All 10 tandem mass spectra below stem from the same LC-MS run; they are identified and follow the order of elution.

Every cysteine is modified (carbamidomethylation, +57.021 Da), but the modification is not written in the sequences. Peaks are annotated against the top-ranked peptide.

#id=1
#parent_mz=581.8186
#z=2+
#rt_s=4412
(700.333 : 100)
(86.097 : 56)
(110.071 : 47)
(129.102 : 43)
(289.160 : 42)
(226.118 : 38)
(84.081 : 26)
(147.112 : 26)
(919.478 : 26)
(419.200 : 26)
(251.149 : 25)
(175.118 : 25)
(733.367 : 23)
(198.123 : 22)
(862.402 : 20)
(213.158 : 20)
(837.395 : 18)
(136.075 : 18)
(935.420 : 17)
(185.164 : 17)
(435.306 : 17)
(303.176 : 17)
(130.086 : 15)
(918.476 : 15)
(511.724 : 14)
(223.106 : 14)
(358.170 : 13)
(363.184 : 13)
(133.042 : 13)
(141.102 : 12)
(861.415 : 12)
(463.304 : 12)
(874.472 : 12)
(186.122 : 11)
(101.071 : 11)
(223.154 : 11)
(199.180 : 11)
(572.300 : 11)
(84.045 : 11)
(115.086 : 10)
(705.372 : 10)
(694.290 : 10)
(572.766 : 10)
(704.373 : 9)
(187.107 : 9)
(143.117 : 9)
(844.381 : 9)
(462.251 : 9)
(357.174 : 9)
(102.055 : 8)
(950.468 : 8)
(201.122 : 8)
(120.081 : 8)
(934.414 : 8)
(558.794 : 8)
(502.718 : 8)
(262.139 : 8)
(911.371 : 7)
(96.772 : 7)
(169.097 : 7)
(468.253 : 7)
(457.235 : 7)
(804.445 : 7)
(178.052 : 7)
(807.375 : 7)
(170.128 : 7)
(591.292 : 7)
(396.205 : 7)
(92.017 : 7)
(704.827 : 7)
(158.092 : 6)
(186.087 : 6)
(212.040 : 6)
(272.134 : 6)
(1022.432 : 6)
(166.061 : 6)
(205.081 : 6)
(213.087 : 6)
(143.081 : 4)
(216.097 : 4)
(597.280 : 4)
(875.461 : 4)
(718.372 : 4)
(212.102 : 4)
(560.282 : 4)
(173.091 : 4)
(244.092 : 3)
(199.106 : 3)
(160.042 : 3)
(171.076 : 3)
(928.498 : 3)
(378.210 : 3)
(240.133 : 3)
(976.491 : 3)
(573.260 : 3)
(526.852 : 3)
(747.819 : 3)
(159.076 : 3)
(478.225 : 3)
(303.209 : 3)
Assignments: y1 at 175.118, y2 at 289.160, y6 at 700.333, y7 at 837.395, y7++ at 419.200, y8 at 950.468, b2 at 213.158, b4 at 463.304, b8 at 874.472, y1-NH3 at 158.092, y2-NH3 at 272.134, a2 at 185.164, a4 at 435.306, Q-NH3 immonium at 84.045, L/I immonium at 86.097, Q immonium at 101.071, H immonium at 110.071
Proposed sequence: LVLHPQADNR, fairly high
Mass error: -2.4 ppm | Backbone bonds with an ion: 5 of 9 | Measured neutral mass: 1161.623 Da

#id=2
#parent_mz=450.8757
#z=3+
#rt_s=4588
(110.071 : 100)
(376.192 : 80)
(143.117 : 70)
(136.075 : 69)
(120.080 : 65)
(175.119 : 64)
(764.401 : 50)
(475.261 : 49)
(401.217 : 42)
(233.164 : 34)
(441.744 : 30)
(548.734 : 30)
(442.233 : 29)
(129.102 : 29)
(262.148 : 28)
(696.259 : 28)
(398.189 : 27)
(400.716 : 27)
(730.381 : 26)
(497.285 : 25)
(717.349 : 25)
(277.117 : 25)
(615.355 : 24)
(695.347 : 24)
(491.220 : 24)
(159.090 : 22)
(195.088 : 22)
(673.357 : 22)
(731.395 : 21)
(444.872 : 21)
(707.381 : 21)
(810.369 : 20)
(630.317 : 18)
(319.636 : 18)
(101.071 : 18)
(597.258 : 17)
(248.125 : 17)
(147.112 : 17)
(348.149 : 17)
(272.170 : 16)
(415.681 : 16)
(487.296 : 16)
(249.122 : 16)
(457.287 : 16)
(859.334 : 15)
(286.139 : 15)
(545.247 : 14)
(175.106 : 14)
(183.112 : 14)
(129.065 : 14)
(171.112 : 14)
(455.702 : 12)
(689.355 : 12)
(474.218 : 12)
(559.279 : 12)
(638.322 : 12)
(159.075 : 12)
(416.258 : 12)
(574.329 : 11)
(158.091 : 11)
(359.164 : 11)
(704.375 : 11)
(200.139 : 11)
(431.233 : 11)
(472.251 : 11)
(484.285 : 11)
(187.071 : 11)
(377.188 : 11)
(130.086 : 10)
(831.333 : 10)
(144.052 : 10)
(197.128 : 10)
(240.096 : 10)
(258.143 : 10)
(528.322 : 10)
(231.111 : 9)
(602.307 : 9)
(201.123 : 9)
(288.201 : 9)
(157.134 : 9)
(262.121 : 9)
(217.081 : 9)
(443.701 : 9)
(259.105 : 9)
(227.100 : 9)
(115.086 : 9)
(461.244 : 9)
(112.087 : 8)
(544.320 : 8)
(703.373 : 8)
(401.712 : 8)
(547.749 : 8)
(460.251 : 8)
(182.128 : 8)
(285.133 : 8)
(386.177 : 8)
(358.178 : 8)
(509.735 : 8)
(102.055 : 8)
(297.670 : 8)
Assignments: y1 at 175.119, y2 at 262.148, y3 at 376.192, y4 at 475.261, y5 at 638.322, y6 at 695.347, y7 at 810.369, y8++ at 474.218, y9++ at 547.749, b9++ at 545.247, y1-NH3 at 158.091, y3-H2O at 358.178, y3-NH3 at 359.164, b2-NH3 at 240.096, b3-H2O at 386.177, b4-H2O++ at 262.121, b5-H2O++ at 319.636, b6-NH3 at 696.259, b6-H2O++ at 348.149, b7-NH3 at 859.334, a1 at 101.071, precursor-H2O+++ at 444.872, H immonium at 110.071, R-NH3 immonium at 112.087, F immonium at 120.080, Y immonium at 136.075
Proposed sequence: QQFHDGYVNSR, high
Mass error: -4.4 ppm | Backbone bonds with an ion: 9 of 10 | Measured neutral mass: 1349.605 Da

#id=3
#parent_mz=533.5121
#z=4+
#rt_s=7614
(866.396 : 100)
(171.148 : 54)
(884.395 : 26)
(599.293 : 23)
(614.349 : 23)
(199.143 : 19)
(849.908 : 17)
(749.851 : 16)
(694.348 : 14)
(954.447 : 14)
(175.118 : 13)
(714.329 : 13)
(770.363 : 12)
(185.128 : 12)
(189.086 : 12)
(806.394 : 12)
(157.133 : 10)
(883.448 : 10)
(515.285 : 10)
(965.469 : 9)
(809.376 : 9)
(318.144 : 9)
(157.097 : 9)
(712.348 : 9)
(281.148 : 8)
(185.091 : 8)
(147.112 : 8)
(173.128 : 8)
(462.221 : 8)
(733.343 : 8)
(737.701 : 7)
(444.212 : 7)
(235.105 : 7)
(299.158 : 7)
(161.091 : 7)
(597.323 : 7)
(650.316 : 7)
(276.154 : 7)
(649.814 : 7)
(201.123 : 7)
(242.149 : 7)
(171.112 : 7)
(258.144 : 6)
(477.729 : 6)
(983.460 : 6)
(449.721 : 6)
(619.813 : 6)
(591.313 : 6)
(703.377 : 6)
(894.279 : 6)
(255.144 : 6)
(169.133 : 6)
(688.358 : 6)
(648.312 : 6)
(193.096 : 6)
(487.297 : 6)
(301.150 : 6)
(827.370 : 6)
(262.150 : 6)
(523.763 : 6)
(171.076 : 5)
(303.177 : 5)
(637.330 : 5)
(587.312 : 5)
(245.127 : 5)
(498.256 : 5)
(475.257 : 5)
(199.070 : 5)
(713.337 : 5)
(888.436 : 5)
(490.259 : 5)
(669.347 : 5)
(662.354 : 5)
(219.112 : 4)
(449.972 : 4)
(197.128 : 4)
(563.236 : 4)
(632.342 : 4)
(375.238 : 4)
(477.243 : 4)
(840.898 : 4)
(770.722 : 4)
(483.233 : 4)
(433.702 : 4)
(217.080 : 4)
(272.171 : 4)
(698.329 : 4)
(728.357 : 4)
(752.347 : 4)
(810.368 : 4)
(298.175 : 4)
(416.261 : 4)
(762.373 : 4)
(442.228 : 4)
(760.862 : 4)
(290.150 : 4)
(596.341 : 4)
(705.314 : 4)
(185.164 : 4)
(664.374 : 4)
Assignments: y1 at 147.112, y2 at 276.154, y6 at 728.357, y8 at 954.447, y8++ at 477.729, y10++ at 599.293, y11++ at 649.814, y12++ at 714.329, y13++ at 749.851, y14++ at 806.394, y15++ at 849.908, y16++++ at 449.721, y17+++ at 648.312, b2 at 189.086, y2-H2O at 258.144, y15-H2O++ at 840.898, b2-H2O at 171.076, b3-H2O at 318.144, a2 at 161.091, internal PSL at 298.175, internal TDKP at 442.228, internal PSLAE at 498.256, y16++++ iso1 at 449.972, y11++ iso1 at 650.316
Proposed sequence: STFPSLAETDKPELSHDEK, high
Mass error: +3.6 ppm | Backbone bonds with an ion: 12 of 18 | Measured neutral mass: 2130.019 Da

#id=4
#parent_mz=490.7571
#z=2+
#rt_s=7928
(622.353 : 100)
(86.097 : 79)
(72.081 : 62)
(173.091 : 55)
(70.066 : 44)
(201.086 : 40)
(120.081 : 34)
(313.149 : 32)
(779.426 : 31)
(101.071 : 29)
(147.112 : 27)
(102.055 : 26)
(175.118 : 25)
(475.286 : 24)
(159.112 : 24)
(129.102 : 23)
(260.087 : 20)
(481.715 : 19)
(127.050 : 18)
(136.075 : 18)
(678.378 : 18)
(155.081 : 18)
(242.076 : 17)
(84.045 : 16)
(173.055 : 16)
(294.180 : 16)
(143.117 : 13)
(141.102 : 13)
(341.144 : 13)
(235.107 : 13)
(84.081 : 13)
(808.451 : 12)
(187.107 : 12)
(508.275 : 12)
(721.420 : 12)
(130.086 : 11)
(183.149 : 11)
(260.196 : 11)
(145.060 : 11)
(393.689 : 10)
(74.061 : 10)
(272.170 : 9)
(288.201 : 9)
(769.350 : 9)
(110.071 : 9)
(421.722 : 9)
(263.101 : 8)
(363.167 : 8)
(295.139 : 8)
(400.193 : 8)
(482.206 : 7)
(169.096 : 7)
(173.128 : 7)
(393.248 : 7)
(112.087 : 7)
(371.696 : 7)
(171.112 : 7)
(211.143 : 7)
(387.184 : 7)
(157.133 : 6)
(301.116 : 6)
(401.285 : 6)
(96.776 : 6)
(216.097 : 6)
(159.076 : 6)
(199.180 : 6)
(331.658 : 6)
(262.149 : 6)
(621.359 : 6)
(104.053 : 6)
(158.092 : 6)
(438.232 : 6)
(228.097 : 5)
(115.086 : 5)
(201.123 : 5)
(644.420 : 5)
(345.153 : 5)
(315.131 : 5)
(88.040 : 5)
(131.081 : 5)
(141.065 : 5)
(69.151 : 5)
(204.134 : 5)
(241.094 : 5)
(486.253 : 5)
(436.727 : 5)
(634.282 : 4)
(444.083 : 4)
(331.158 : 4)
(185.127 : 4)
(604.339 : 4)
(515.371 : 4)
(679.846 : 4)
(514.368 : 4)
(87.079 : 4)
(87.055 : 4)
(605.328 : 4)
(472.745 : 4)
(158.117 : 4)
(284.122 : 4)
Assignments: y1 at 147.112, y2 at 260.196, y4 at 475.286, y5 at 622.353, y6 at 721.420, y7 at 808.451, b2 at 173.055, b3 at 260.087, y1-H2O at 129.102, y1-NH3 at 130.086, y5-H2O at 604.339, y5-NH3 at 605.328, b3-H2O at 242.076, b4-H2O at 341.144, a2 at 145.060, internal FSQ-H2O at 345.153, internal FSQ at 363.167, V immonium at 72.081, Q-NH3 immonium at 84.045, K-NH3 immonium at 84.081, L/I immonium at 86.097, D immonium at 88.040, Q immonium at 101.071, F immonium at 120.081
Proposed sequence: GDSVFSQLK, high
Mass error: +2.2 ppm | Backbone bonds with an ion: 6 of 8 | Measured neutral mass: 979.500 Da

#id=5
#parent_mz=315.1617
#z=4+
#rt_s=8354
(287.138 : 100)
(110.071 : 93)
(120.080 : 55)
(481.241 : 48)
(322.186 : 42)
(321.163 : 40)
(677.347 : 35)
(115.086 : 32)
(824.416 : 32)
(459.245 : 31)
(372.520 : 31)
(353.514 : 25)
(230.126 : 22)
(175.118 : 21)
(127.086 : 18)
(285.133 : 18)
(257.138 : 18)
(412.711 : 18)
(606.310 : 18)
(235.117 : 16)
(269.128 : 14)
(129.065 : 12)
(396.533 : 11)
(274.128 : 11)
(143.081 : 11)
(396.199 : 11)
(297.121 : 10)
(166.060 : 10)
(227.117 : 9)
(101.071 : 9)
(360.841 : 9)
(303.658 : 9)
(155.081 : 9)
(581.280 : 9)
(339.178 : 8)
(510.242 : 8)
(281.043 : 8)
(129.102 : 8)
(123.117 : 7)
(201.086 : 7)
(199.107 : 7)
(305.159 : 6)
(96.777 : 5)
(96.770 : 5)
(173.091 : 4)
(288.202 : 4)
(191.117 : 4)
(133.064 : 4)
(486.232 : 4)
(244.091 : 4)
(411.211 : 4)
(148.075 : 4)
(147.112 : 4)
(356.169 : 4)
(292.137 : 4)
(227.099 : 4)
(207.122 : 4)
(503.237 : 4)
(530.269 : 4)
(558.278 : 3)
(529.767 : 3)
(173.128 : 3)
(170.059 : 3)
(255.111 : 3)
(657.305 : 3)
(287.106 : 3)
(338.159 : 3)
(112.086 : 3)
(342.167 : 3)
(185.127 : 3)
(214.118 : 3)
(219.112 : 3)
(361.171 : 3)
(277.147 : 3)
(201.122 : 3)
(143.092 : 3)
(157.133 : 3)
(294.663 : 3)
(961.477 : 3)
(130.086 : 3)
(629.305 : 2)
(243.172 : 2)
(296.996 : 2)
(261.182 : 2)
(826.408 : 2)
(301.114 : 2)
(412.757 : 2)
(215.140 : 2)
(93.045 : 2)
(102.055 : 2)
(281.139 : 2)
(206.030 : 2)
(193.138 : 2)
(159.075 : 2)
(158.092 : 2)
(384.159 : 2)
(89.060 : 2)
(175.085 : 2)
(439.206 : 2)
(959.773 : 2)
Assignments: y1 at 175.118, y2 at 322.186, y3 at 459.245, y3++ at 230.126, y4 at 606.310, y4++ at 303.658, y5 at 677.347, y5++ at 339.178, y6 at 824.416, y6++ at 412.711, y7 at 961.477, y7++ at 481.241, y7+++ at 321.163, y8++ at 529.767, y8+++ at 353.514, y9++ at 558.278, y9+++ at 372.520, y10+++ at 396.199, b2 at 143.081, b6 at 581.280, y1-NH3 at 158.092, y2-NH3 at 305.159, a2 at 115.086, internal AG-CO at 101.071, internal GP-CO at 127.086, internal AG at 129.065, internal GP at 155.081, internal FA-CO at 191.117, internal PH-CO at 207.122, internal FA at 219.112, internal PH at 235.117, internal HF-CO at 257.138, internal HF at 285.133, internal GPH at 292.137, internal HFA at 356.169, internal GPHF at 439.206, internal HFAF at 503.237, H immonium at 110.071, R-NH3 immonium at 112.086, F immonium at 120.080, y10+++ iso1 at 396.533, y8++ iso1 at 530.269
Proposed sequence: AAGPHFAFHFR, high
Mass error: -2.1 ppm | Backbone bonds with an ion: 10 of 10 | Measured neutral mass: 1256.618 Da

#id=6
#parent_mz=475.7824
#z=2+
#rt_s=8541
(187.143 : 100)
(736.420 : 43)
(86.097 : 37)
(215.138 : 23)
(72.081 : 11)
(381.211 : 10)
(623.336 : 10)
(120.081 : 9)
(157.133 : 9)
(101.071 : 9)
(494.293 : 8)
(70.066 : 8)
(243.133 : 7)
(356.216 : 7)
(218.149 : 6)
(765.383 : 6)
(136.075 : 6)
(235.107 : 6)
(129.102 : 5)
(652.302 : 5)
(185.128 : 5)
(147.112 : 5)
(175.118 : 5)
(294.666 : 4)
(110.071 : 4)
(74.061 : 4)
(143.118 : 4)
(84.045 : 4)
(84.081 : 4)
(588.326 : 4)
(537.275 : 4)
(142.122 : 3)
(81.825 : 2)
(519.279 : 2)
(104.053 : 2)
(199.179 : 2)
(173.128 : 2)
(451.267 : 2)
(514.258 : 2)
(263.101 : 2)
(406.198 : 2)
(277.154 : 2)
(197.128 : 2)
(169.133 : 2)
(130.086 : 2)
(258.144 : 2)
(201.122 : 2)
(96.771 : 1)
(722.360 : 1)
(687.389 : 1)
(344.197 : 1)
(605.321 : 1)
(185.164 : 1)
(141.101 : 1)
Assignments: y1 at 147.112, y2 at 218.149, y3 at 381.211, y4 at 494.293, y5 at 623.336, y6 at 736.420, b2 at 215.138, y1-H2O at 129.102, y1-NH3 at 130.086, y2-NH3 at 201.122, y5-H2O at 605.321, b2-H2O at 197.128, a1 at 74.061, a2 at 187.143, internal YA at 235.107, internal LE at 243.133, internal IY at 277.154, internal ILE at 356.216, internal EIY at 406.198, internal LEIY at 519.279, E-H2O immonium at 84.045, K-NH3 immonium at 84.081, L/I immonium at 86.097, Y immonium at 136.075
Proposed sequence: TILEIYAK, high
Mass error: +1.9 ppm | Backbone bonds with an ion: 6 of 7 | Measured neutral mass: 949.550 Da

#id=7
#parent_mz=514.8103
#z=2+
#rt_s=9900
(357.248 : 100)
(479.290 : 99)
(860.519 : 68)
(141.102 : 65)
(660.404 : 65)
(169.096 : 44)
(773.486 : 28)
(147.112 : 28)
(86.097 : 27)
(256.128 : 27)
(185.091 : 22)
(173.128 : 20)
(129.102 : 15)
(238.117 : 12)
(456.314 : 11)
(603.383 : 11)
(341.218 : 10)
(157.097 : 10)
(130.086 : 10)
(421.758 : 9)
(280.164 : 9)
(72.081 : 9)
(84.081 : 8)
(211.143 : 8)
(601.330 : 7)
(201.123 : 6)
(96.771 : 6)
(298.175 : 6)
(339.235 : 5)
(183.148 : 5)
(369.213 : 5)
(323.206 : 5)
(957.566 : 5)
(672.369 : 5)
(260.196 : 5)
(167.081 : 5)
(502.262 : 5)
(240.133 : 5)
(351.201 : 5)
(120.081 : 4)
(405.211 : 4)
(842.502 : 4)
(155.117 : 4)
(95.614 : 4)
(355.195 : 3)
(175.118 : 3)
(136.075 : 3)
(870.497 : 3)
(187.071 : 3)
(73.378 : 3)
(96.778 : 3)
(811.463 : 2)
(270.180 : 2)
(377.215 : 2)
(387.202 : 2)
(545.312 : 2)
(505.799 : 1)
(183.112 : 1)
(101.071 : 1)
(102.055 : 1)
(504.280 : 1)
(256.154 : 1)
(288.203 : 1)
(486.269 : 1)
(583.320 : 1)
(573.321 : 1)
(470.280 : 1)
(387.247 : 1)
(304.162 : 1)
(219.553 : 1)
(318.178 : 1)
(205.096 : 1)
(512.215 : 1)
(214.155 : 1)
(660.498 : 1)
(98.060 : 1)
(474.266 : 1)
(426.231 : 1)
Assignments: y1 at 147.112, y2 at 260.196, y3 at 357.248, y4 at 456.314, y5 at 603.383, y6 at 660.404, y7 at 773.486, y7++ at 387.247, y8 at 860.519, y9 at 957.566, y9++ at 479.290, b2 at 169.096, b3 at 256.128, b4 at 369.213, b5 at 426.231, b7 at 672.369, y1-H2O at 129.102, y1-NH3 at 130.086, y3-H2O at 339.235, y8-H2O at 842.502, y8-H2O++ at 421.758, y9-H2O++ at 470.280, b3-H2O at 238.117, b4-H2O at 351.201, a2 at 141.102, a4 at 341.218, precursor-H2O++ at 505.799, internal PS-CO at 157.097, internal PS-H2O at 167.081, internal SL-CO at 173.128, internal SL-H2O at 183.112, internal PL-CO at 183.148, internal PS at 185.091, internal SL at 201.123, internal GF at 205.096, internal PL at 211.143, internal PSL-H2O at 280.164, internal PSL at 298.175, internal GFV at 304.162, internal LGF at 318.178, internal PSLG at 355.195, internal SLGF at 405.211, internal PSLGF at 502.262, internal PSLGFV at 601.330, V immonium at 72.081, K-NH3 immonium at 84.081, L/I immonium at 86.097, F immonium at 120.081
Proposed sequence: APSLGFVPLK, high
Mass error: -0.6 ppm | Backbone bonds with an ion: 9 of 9 | Measured neutral mass: 1027.606 Da

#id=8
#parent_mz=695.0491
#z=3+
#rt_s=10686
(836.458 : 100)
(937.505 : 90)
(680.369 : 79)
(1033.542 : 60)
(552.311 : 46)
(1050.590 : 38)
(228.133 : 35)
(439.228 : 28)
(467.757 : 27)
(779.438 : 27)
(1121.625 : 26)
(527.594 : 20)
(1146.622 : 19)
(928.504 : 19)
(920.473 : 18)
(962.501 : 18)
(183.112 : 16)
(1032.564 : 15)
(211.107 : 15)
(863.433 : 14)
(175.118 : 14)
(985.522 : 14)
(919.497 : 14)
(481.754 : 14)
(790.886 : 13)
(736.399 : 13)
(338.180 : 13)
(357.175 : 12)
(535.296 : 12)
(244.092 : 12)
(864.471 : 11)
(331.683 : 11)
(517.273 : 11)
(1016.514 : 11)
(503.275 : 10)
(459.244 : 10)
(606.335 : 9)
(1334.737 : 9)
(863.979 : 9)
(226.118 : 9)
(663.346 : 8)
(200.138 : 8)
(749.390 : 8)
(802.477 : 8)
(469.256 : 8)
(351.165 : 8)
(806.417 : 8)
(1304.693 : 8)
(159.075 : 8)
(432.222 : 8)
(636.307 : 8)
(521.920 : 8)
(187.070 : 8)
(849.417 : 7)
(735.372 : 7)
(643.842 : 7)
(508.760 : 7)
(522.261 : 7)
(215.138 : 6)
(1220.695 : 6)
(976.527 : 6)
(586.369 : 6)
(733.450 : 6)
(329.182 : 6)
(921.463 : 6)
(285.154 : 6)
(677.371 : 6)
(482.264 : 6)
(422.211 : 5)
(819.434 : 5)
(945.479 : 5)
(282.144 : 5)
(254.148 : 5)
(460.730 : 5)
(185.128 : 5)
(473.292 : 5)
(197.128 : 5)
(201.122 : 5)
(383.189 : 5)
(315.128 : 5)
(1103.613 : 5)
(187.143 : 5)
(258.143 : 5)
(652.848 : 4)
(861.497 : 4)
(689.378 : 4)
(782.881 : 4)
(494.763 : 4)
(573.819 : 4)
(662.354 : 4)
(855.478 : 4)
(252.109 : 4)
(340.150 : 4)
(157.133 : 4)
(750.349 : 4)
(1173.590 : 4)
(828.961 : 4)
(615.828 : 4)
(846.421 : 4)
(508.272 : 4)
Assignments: y1 at 175.118, y2 at 338.180, y3 at 439.228, y4 at 552.311, y5 at 680.369, y6 at 779.438, y7 at 836.458, y8 at 937.505, y8++ at 469.256, y9 at 1050.590, y10 at 1121.625, y11 at 1220.695, y12 at 1334.737, y13++ at 736.399, y16++ at 863.979, y17++ at 928.504, y18++ at 985.522, b2 at 228.133, b3 at 357.175, b7 at 749.390, b8 at 863.433, b8++ at 432.222, b9 at 962.501, b9++ at 481.754, b10 at 1033.542, b10++ at 517.273, b11 at 1146.622, b11++ at 573.819, b13 at 1304.693, b13++ at 652.848, y5-H2O at 662.354, y5-NH3 at 663.346, y5-H2O++ at 331.683, y7-NH3 at 819.434, y8-H2O at 919.497, y8-NH3 at 920.473, y10-H2O at 1103.613, b2-NH3 at 211.107, b3-NH3 at 340.150, b9-NH3 at 945.479, b10-NH3 at 1016.514, b10-H2O++ at 508.272, b10-NH3++ at 508.760, b12-NH3++ at 615.828, b13-H2O++ at 643.842, b17-H2O++ at 864.471, a2 at 200.138, a3 at 329.182, internal AL-CO at 157.133, internal TG at 159.075, internal AL at 185.128, internal LT-CO at 187.143, internal LT-H2O at 197.128, internal LT at 215.138, internal NE at 244.092, internal HN at 252.109, internal TGV at 258.143, internal NVA at 285.154, internal NEA at 315.128, internal HNVA at 422.211
Proposed sequence: LNEAALHNVALTGVQLTYR, high
Mass error: +1.6 ppm | Backbone bonds with an ion: 16 of 18 | Measured neutral mass: 2082.125 Da

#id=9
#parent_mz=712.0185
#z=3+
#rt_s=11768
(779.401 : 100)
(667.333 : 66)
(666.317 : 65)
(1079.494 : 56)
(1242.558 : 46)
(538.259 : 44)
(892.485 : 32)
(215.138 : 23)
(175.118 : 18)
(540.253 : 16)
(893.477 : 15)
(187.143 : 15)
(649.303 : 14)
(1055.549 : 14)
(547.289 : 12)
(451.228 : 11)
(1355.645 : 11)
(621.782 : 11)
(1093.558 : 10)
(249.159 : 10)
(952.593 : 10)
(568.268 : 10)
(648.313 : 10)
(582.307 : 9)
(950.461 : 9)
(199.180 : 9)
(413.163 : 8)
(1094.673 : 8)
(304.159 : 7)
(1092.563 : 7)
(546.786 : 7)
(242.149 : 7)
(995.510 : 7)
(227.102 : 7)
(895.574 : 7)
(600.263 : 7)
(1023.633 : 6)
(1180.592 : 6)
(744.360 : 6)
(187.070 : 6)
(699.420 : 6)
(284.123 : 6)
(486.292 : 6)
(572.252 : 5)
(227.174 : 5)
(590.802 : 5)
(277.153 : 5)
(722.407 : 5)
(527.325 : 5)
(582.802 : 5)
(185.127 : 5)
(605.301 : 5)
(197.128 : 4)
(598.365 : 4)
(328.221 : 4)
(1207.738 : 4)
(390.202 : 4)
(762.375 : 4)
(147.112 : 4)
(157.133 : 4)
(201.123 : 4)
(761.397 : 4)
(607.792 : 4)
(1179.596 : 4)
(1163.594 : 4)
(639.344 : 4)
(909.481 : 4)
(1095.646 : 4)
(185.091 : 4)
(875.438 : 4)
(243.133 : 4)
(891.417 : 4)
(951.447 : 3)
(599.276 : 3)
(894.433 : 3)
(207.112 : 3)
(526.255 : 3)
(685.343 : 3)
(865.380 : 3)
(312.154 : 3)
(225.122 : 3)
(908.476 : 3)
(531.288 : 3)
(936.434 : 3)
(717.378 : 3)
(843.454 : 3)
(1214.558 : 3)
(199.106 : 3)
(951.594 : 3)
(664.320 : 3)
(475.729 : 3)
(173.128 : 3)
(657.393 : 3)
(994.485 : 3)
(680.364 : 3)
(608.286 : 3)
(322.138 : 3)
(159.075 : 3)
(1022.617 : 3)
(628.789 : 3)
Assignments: y1 at 175.118, y2 at 304.159, y3 at 451.228, y4 at 538.259, y5 at 666.317, y6 at 779.401, y6++ at 390.202, y7 at 892.485, y8 at 1055.549, b2 at 215.138, b5 at 568.268, b6 at 667.333, b9 at 950.461, b9++ at 475.729, b10 at 1079.494, b10++ at 540.253, b11 at 1242.558, b11++ at 621.782, b12 at 1355.645, y5-H2O at 648.313, y6-H2O at 761.397, y6-NH3 at 762.375, y16-H2O++ at 951.447, b2-H2O at 197.128, a2 at 187.143, a6 at 639.344, a11 at 1214.558, internal EG-CO at 159.075, internal EG at 187.070, internal PE-CO at 199.106, internal IL-CO at 199.180, internal PE at 227.102, internal IL at 227.174, internal LQ at 242.149, internal YI-CO at 249.159, internal YI at 277.153, internal PEG at 284.123, internal DVP at 312.154, internal PEGE at 413.163
Proposed sequence: TITHDVPEGEYILQSFER, high
Mass error: -2.0 ppm | Backbone bonds with an ion: 12 of 17 | Measured neutral mass: 2133.034 Da

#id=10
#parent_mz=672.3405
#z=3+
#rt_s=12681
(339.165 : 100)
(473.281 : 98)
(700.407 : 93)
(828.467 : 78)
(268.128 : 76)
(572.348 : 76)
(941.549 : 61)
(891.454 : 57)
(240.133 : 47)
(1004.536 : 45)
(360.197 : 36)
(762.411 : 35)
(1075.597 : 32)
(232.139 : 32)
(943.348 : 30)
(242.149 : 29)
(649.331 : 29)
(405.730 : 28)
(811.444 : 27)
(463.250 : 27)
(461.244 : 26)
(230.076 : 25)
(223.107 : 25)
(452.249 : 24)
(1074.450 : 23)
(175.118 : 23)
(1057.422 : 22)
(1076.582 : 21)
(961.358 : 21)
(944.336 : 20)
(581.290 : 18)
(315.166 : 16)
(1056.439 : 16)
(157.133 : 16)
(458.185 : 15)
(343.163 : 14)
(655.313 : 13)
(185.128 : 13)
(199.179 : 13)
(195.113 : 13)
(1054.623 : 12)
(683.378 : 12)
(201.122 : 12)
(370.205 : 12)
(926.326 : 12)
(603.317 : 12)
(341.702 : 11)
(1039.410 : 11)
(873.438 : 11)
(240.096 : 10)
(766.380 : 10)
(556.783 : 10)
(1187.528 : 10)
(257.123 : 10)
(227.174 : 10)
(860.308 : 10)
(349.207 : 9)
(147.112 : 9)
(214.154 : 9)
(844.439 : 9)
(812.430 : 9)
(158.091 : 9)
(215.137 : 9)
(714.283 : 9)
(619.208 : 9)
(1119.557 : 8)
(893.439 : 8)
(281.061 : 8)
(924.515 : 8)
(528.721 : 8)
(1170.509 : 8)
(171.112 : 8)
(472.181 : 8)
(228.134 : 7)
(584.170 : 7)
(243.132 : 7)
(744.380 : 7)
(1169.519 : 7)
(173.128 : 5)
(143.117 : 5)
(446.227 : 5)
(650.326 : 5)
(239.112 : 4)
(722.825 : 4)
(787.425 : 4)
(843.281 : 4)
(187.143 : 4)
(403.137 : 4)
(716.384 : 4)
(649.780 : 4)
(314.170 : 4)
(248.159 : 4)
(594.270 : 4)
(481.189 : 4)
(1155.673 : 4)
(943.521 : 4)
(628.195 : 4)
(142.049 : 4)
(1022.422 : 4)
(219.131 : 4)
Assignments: y1 at 175.118, y2 at 232.139, y3 at 360.197, y4 at 473.281, y5 at 572.348, y6 at 700.407, y7 at 828.467, y8 at 941.549, y9 at 1054.623, y10 at 1155.673, b3 at 230.076, b4 at 343.163, b5 at 458.185, b8 at 860.308, b9 at 961.358, b10 at 1074.450, b11 at 1187.528, y1-NH3 at 158.091, y6-NH3 at 683.378, y7-NH3 at 811.444, y8-NH3 at 924.515, b8-NH3 at 843.281, b9-H2O at 943.348, b9-NH3 at 944.336, b10-H2O at 1056.439, b10-NH3 at 1057.422, b11-H2O at 1169.519, b11-NH3 at 1170.509, a4 at 315.166, internal TI-CO at 187.143, internal IL-CO at 199.179, internal LQ-CO at 214.154, internal TI at 215.137, internal IL at 227.174, internal QV at 228.134, internal LQ at 242.149, internal QQ at 257.123, internal LQQ at 370.205, internal CNQ at 403.137
Proposed sequence: GGDLDCNQTILQQVLQGR, fairly high
Mass error: +4.7 ppm | Backbone bonds with an ion: 13 of 17 | Measured neutral mass: 2014.000 Da

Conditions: Recorded for this sample: organism: Synechococcus; treatment: cyanophage infection. Proteins were cut into peptides with trypsin. Measured on Q Exactive (HCD).